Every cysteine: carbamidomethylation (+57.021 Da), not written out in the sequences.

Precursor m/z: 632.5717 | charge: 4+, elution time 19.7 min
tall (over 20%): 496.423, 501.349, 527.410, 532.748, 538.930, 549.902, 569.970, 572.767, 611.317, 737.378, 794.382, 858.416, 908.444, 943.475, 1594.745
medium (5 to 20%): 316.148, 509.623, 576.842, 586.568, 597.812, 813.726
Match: SEVLNVAVGADGEKPKEEEERNK (60%)
Interpreted peaks: 794.382 (y13++); 858.416 (y15++); 943.475 (y17++); 316.148 (b3)

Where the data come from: This one is from Arabidopsis thaliana. Digestion was done with trypsin. The measurements were made on Q Exactive.